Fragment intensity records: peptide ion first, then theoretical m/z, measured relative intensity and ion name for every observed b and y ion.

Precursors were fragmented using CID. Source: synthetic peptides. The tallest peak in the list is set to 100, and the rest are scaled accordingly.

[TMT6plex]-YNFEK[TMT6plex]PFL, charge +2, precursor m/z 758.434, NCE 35
279.170 ... 2 y2
376.223 ... 6 y3
393.234 ... 21 b1
507.276 ... 21 b2
562.321 ... 8 y7++
570.826 ... 89 b5++
619.353 ... 17 b6++
654.345 ... 19 b3
692.887 ... 100 b7++
733.481 ... 50 y4
783.387 ... 57 b4
862.524 ... 15 y5
1009.592 ... 17 y6
1123.635 ... 32 y7
1140.645 ... 17 b5

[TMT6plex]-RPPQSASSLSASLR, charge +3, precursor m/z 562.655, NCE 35
175.119 ... 12 y1
193.639 ... 1 b1++
288.203 ... 3 y2
290.692 ... 6 b3++
354.721 ... 7 b4++
367.214 ... 4 y7++
375.235 ... 10 y3
386.271 ... 10 b1
398.237 ... 12 b5++
410.730 ... 2 y8++
433.756 ... 8 b6++
446.272 ... 17 y4
477.272 ... 13 b7++
483.324 ... 2 b2
489.764 ... 6 y10++
520.788 ... 18 b8++
533.304 ... 45 y5
577.330 ... 23 b9++
580.377 ... 6 b3
602.320 ... 6 y12++
620.846 ... 52 b10++
646.388 ... 21 y6
650.846 ... 29 y13++
656.365 ... 53 b11++
699.881 ... 100 b12++
708.435 ... 5 b4
733.420 ... 27 y7
756.423 ... 24 b13++
795.467 ... 2 b5
820.452 ... 36 y8
866.505 ... 2 b6
891.489 ... 15 y9
953.537 ... 2 b7
978.521 ... 15 y10
1040.569 ... 2 b8
1300.686 ... 3 y13

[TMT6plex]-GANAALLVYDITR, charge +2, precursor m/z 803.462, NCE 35
287.192 ... 7 b1
358.229 ... 14 b2
389.251 ... 79 y3
472.272 ... 38 b3
504.278 ... 14 y4
532.311 ... 3 y9++
543.309 ... 34 b4
567.830 ... 7 y10++
614.346 ... 76 b5
624.851 ... 14 y11++
660.370 ... 3 y12++
667.341 ... 31 y5
727.430 ... 93 b6
766.409 ... 38 y6
840.514 ... 83 b7
879.493 ... 38 y7
939.582 ... 66 b8
992.578 ... 34 y8
1063.615 ... 31 y9
1102.646 ... 17 b9
1134.652 ... 21 y10
1217.673 ... 100 b10
1248.695 ... 28 y11
1319.732 ... 10 y12
1330.757 ... 10 b11
1431.804 ... 14 b12